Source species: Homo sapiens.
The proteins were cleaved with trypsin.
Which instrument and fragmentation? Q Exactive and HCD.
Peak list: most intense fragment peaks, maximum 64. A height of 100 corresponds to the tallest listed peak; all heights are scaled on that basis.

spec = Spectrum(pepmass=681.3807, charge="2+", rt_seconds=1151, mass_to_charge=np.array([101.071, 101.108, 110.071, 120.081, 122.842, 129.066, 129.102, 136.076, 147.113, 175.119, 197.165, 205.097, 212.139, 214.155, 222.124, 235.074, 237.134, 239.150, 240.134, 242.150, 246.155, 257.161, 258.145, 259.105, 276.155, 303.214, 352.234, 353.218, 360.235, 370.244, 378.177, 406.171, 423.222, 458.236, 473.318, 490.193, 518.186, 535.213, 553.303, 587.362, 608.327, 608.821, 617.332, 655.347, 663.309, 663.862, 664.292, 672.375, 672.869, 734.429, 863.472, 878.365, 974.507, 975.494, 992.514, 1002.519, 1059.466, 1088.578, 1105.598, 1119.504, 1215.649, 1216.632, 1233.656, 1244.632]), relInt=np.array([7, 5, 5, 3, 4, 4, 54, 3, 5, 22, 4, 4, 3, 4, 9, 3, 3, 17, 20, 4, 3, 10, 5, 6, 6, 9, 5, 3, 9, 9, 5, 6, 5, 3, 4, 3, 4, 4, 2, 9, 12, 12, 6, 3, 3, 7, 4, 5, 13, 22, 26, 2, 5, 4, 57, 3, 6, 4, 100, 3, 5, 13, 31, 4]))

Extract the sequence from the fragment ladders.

The neutral mass of the precursor (m/z 681.3807, 2+) is 1360.747 Da.

y series from the C-terminal end, starting value H2O + H+ (19.018):
y1 175.119: +156.101 = R
y2 303.214: +128.095 = K
y3 360.235: +57.021 = G
y4 473.318: +113.083 = L/I
y5 587.362: +114.044 = N
y6 734.429: +147.067 = F
y7 863.472: +129.043 = E
y8 992.514: +129.042 = E
y9 1105.598: +113.084 = L/I
y10 1233.656: +128.058 = Q
Last y ion to MH+: 128.10 = K

Here is the b series, read from the N-terminus and starting from a proton (1.007):
b2 257.161: +256.154 = a gap that may be K + Q (this step gives no order)
b3 370.244: +113.083 = L/I
b(n) 1002.519: +632.275 = a gap of unknown composition
Gap between the last b ion and the whole peptide (MH+, less water): 341.22 = a gap of unknown composition

For the matched peptide, KQIEEFNIGKR, the calculated mass is 1360.746 Da. The masses do not tell L from I, so that choice is not read from the ladders.

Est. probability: 0.99
Assigned peaks: y1 +R at 175.119, y2 +K at 303.214, y3 +G at 360.235, y4 +I at 473.318, y5 +N at 587.362, y6 +F at 734.429, y7 +E at 863.472, y8 +E at 992.514, y9 +I at 1105.598, y9(2+) at 553.303, y10 +Q at 1233.656, y10(2+) at 617.332, b2 +KQ at 257.161, b3 +I at 370.244, b8 at 1002.519, y8-18 at 974.507, y8-17 at 975.494, y9-17 at 1088.578, y10-18 at 1215.649, y10-17 at 1216.632, y10-18(2+) at 608.327, y10-17(2+) at 608.821, b2-18 at 239.150, b2-17 at 240.134, b3-18 at 352.234, b3-17 at 353.218, a1 at 101.108, precursor-18(2+) at 672.375, precursor-17(2+) at 672.869, int. QI-28 at 214.155, int. QI at 242.150, imm(Q) at 101.071, imm(F) at 120.081